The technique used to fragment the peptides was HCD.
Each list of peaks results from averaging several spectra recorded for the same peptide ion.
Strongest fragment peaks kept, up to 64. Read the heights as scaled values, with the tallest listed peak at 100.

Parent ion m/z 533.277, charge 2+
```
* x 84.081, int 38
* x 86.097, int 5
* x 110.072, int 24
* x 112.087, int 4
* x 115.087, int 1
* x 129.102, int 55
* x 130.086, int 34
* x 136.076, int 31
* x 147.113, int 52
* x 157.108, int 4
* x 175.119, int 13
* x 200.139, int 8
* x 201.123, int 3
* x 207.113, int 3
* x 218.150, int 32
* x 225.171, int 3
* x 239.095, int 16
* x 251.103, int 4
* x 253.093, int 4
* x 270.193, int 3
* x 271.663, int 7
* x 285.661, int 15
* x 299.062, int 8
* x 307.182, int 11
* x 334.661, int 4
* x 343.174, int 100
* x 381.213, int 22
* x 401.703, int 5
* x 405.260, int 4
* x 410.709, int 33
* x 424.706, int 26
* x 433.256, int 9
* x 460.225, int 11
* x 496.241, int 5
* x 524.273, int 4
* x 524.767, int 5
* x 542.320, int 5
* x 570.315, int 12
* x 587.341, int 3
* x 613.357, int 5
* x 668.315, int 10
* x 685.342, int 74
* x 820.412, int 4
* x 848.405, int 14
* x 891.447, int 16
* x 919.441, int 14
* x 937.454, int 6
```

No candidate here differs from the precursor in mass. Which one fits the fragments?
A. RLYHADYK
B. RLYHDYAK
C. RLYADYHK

Result: B, RLYHDYAK.

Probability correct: 99%
Matched peaks: 147.113 (y1), 218.150 (y2), 381.213 (y3), 496.241 (y4), 270.193 (b2), 433.256 (b3), 570.315 (b4), 285.661 (b4^2), 685.342 (b5), 343.174 (b5^2), 848.405 (b6), 424.706 (b6^2), 919.441 (b7), 460.225 (b7^2), 129.102 (y1-H2O), 130.086 (y1-NH3), 200.139 (y2-H2O), 201.123 (y2-NH3), 668.315 (b5-NH3), 334.661 (b5-NH3^2), 405.260 (a3), 542.320 (a4), 820.412 (a6), 891.447 (a7), 524.273 (precursor-H2O^2), 524.767 (precursor-NH3^2), 253.093 (int HD), 84.081 (immonium K-NH3), 86.097 (immonium L/I), 110.072 (immonium H), 112.087 (immonium R-NH3), 136.076 (immonium Y)